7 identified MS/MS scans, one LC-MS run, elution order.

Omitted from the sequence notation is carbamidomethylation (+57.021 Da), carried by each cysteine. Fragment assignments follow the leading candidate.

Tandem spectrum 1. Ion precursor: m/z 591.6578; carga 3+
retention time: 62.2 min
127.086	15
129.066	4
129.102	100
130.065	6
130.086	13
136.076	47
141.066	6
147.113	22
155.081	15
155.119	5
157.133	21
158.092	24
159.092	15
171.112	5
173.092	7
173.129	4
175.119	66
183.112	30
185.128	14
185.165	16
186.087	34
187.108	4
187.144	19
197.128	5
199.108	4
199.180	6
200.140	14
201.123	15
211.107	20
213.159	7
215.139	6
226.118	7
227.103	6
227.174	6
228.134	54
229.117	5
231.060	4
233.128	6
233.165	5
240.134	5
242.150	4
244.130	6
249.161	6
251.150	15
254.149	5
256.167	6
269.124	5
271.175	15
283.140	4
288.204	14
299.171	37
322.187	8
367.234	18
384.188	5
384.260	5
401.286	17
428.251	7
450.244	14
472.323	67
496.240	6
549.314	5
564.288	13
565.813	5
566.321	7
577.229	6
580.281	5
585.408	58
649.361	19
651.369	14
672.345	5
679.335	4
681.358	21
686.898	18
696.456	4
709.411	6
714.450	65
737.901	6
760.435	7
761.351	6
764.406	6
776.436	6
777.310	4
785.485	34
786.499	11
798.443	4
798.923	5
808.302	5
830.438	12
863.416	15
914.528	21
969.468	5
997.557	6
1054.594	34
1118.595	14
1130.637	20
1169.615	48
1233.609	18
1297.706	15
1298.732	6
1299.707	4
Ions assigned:
175.119,y1 +R
288.204,y2 +L
401.286,y3 +L
472.323,y4 +A
585.408,y5 +I
714.450,y6 +E
785.485,y7 +A
914.528,y8 +E
1118.595,y10 +GM(ox)
1233.609,y11 +D
681.358,y12(2+) +K
737.901,y13(2+) +I
830.438,y15(2+) +NA
228.134,b2 +IN
299.171,b3 +A
158.092,y1-NH3
384.260,y3-NH3
1054.594,y10-CH4SO
1169.615,y11-CH4SO
1297.706,y12-CH4SO
649.361,y12-CH4SO(2+)
764.406,y14-H2O(2+)
798.443,y15-CH4SO(2+)
211.107,b2-NH3
200.140,a2
271.175,a3
428.251,AIKD internal
Interpretation: INAIKDGM(ox)EAEIALLR, probability 99%
Modifications: oxidation on M8; Calculated mass: 1771.9502 Da; Error: +0.8 ppm; Protein's organism: Dreissena polymorpha

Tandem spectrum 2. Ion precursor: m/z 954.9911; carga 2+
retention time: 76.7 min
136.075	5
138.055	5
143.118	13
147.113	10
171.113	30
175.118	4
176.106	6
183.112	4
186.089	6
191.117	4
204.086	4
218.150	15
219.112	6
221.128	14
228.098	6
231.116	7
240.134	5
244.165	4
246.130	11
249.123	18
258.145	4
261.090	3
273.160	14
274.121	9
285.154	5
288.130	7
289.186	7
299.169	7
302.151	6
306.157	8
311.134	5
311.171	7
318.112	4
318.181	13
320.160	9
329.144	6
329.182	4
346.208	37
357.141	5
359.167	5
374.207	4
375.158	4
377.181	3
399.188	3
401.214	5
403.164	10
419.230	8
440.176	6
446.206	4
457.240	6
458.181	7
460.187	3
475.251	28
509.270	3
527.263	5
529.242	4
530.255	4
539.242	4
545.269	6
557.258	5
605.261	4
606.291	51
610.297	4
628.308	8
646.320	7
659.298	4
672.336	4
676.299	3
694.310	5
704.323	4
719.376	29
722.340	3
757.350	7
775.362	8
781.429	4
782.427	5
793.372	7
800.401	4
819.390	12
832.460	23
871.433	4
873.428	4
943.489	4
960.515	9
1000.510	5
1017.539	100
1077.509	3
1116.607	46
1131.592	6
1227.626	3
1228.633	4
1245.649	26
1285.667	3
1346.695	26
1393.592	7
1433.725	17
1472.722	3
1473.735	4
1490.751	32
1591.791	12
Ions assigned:
147.113,y1 +K
218.150,y2 +A
289.186,y3 +A
346.208,y4 +G
475.251,y5 +E
606.291,y6 +M
719.376,y7 +I
832.460,y8 +L
960.515,y9 +Q
1017.539,y10 +G
509.270,y10(2+)
1116.607,y11 +V
1245.649,y12 +E
1346.695,y13 +T
1433.725,y14 +S
1490.751,y15 +G
1591.791,y16 +T
171.113,b2 +VA
318.181,b3 +F
419.230,b4 +T
793.372,b8
329.182,y4-NH3
457.240,y5-H2O
943.489,y9-NH3
1000.510,y10-NH3
1228.633,y12-NH3
1473.735,y15-NH3
401.214,b4-H2O
545.269,b6-H2O
646.320,b7-H2O
775.362,b8-H2O
1285.667,b13-H2O
143.118,a2
191.117,AF-CO internal
219.112,AF internal
221.128,FT-CO internal
249.123,FT internal
261.090,ME internal
285.154,VGQ internal
299.169,GQL internal
302.151,AFT-H2O internal
318.112,MEG internal
320.160,AFT internal
329.144,EGAA internal
377.181,AFTG internal
Interpretation: VAFTGSTEVGQLIMEGAAK, probability 99%
Modifications: none; Calculated mass: 1907.9663 Da; Error: +0.7 ppm; Protein's organism: Dreissena polymorpha

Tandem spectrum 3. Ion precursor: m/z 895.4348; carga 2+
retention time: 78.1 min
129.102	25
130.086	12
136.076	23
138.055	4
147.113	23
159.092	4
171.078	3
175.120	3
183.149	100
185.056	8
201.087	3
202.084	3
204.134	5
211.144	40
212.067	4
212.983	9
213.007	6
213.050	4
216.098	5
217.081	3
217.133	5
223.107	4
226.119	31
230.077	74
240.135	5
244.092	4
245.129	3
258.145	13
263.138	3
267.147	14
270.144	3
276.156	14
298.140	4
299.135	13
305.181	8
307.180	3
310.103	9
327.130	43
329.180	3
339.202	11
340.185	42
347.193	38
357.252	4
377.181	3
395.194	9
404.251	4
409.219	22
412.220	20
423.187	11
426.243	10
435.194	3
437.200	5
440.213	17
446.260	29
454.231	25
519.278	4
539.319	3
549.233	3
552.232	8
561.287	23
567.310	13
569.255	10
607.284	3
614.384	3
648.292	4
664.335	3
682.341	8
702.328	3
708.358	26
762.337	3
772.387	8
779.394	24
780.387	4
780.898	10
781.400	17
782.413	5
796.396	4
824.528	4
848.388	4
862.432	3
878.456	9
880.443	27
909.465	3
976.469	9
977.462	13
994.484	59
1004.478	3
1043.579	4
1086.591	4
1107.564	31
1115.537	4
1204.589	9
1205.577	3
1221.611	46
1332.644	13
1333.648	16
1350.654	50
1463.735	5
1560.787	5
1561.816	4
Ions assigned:
147.113,y1 +K
276.156,y2 +E
347.193,y3 +A
446.260,y4 +V
561.287,y5 +D
708.358,y6 +F
779.394,y7 +A
880.443,y8 +T
994.484,y9 +N
1107.564,y10 +L
1221.611,y11 +N
1350.654,y12 +E
1463.735,y13 +I
1560.787,y14 +P
780.898,y14(2+)
230.077,b2 +DN
327.130,b3 +P
440.213,b4 +I
569.255,b5 +E
129.102,y1-H2O
130.086,y1-NH3
258.145,y2-H2O
329.180,y3-H2O
862.432,y8-H2O
976.469,y9-H2O
977.462,y9-NH3
1204.589,y11-NH3
1332.644,y12-H2O
772.387,y14-NH3(2+)
212.067,b2-H2O
213.050,b2-NH3
310.103,b3-NH3
423.187,b4-NH3
552.232,b5-NH3
202.084,a2
299.135,a3
412.220,a4
183.149,PI-CO internal
201.087,AE internal
211.144,PI internal
216.098,NT internal
244.092,EN internal
340.185,PIE internal
454.231,NPIE internal
567.310,PIENL internal
781.400,y14(2+) isotope
1333.648,y12-H2O isotope
Interpretation: DNPIENLNTAFDVAEK, probability 99%
Modifications: none; Calculated mass: 1788.8530 Da; Error: +1.1 ppm; Protein's organism: Dreissena polymorpha

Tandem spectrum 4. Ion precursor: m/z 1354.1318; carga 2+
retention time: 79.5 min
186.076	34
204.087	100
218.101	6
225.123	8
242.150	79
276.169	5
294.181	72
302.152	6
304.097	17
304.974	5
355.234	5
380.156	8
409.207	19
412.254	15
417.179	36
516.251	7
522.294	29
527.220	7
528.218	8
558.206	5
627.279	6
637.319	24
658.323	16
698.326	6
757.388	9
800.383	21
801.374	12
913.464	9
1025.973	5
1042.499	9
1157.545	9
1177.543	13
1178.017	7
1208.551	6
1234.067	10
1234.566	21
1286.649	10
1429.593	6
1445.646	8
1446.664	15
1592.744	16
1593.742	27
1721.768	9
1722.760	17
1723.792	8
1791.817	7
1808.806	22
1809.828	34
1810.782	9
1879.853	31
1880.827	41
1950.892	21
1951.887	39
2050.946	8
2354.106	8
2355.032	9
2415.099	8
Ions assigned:
294.181,y2 +FK
409.207,y3 +D
522.294,y4 +L
637.319,y5 +D
800.383,y6 +Y
913.464,y7 +L
1042.499,y8 +E
1157.545,y9 +D
1445.646,y11 +CK
1592.744,y12 +F
1721.768,y13 +E
1808.806,y14 +S
1879.853,y15 +A
1950.892,y16 +A
242.150,b2 +IQ
355.234,b3 +I
412.254,b4 +G
658.323,b6 +MD
757.388,b7 +V
276.169,y2-H2O
225.123,b2-NH3
302.152,IGM internal
304.097,GMD internal
417.179,IGMD internal
1593.742,y12 isotope
1722.760,y13 isotope
1951.887,y16 isotope
Interpretation: IQIGMDVAASEFCKDELYDLDFK, probability 99%
Modifications: only the fixed ones; Calculated mass: 2706.2557 Da; Error: -2.5 ppm; Protein's organism: Dreissena polymorpha

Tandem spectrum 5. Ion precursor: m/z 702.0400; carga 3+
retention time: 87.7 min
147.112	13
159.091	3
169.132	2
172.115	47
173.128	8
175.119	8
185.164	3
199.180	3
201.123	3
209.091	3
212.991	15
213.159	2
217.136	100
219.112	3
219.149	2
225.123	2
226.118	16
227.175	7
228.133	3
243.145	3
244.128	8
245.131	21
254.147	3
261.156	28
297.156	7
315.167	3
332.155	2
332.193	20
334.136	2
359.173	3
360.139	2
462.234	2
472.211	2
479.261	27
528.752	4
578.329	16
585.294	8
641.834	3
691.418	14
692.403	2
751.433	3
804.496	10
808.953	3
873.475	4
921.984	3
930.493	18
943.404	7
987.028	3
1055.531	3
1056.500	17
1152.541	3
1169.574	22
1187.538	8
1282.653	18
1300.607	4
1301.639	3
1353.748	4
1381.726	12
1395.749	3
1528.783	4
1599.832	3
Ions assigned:
147.112,y1 +K
261.156,y2 +N
332.193,y3 +A
479.261,y4 +F
578.329,y5 +V
691.418,y6 +L
804.496,y7 +L
751.433,y13(2+)
808.953,y14(2+) +D
873.475,y15(2+) +E
930.493,y16(2+) +N
987.028,y17(2+) +L
245.131,b2 +ML
359.173,b3 +N
1187.538,b10
1300.607,b11 +I
243.145,y2-H2O
244.128,y2-NH3
315.167,y3-NH3
462.234,y4-NH3
921.984,y16-NH3(2+)
217.136,a2
185.164,LV-CO internal
199.180,IL-CO internal
213.159,LV internal
219.112,FA internal
227.175,IL internal
228.133,LN internal
Interpretation: MLNEDELRDAILLVFANK, probability 99%
Modifications: none; Calculated mass: 2103.1034 Da; Error: -2.5 ppm; Protein's organism: Dreissena polymorpha

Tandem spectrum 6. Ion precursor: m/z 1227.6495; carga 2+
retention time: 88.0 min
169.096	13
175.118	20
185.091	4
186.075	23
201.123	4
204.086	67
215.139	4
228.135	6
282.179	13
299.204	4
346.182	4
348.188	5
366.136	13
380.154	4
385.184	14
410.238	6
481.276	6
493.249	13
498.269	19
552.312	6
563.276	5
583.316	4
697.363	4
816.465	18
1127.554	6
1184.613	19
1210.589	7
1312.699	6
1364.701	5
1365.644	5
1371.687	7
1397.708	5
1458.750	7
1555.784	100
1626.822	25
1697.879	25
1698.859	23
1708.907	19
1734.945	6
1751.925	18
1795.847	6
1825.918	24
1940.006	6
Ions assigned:
175.118,y1 +R
346.182,y3 +NG
493.249,y4 +F
816.465,y7 +PLI
1371.687,y12
1555.784,y14 +PS
1626.822,y15 +A
1825.918,y17 +QA
201.123,b2 +IS
348.188,b3 +F
498.269,b5-H2O
169.096,PA internal
185.091,PS internal
282.179,PAI internal
410.238,PAIQ internal
481.276,PAIQA internal
552.312,PAIQAA internal
Interpretation: ISFPAIQAAPSFSSSFPLIFNGR, probability 99%
Modifications: none; Calculated mass: 2453.2743 Da; Error: +4.1 ppm; Protein's organism: Dreissena polymorpha

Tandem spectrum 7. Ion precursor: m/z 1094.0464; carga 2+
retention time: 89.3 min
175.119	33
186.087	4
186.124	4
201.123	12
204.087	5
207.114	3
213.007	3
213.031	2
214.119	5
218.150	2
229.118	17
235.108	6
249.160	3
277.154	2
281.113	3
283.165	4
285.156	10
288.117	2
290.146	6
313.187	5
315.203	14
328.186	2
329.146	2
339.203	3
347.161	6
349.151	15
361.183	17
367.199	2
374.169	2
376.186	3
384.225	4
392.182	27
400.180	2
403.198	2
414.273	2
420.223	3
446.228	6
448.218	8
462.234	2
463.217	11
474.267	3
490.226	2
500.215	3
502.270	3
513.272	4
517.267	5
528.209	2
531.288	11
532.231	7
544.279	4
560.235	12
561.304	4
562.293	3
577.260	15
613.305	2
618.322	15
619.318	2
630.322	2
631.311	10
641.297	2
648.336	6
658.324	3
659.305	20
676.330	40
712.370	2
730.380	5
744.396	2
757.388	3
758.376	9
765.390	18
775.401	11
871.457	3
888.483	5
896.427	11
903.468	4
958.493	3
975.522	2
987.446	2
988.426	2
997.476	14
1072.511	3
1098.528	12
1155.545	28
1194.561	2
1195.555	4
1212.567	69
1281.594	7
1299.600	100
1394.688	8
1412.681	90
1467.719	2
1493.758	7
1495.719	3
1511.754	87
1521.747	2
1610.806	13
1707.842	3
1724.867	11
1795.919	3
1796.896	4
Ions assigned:
175.119,y1 +R
290.146,y2 +D
361.183,y3 +A
474.267,y4 +I
531.288,y5 +G
618.322,y6 +S
765.390,y7 +F
896.427,y8 +M
997.476,y9 +T
1098.528,y10 +T
1155.545,y11 +G
1212.567,y12 +G
1299.600,y13 +S
1412.681,y14 +L
1511.754,y15 +V
1610.806,y16 +V
1724.867,y17 +N
229.118,b2 +DL
392.182,b3 +Y
463.217,b4 +A
577.260,b5 +N
676.330,b6 +V
775.401,b7 +V
888.483,b8 +L
975.522,b9 +S
1194.561,y12-H2O
1281.594,y13-H2O
641.297,y13-H2O(2+)
1707.842,y17-NH3
374.169,b3-H2O
560.235,b5-NH3
658.324,b6-H2O
659.305,b6-NH3
757.388,b7-H2O
758.376,b7-NH3
871.457,b8-NH3
958.493,b9-NH3
201.123,a2
648.336,a6
186.087,AN internal
186.124,NV-CO internal
207.114,YA-CO internal
214.119,NV internal
235.108,YA internal
249.160,LY-CO internal
277.154,LY internal
285.156,ANV internal
313.187,NVV internal
349.151,YAN internal
384.225,ANVV internal
448.218,YANV internal
462.234,LYAN internal
Interpretation: DLYANVVLSGGTTMFSGIADR, probability 99%
Modifications: none; Calculated mass: 2186.0678 Da; Error: +4.8 ppm; Protein's organism: Dreissena polymorpha

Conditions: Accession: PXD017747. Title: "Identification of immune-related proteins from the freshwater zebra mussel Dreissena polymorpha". In terms of species, the sample is from Dreissena polymorpha. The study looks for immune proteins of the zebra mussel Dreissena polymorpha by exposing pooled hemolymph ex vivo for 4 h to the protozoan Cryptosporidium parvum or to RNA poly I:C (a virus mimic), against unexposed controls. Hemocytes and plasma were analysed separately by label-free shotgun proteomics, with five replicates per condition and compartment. The protease used was trypsin. The spectra were recorded on Q Exactive HF.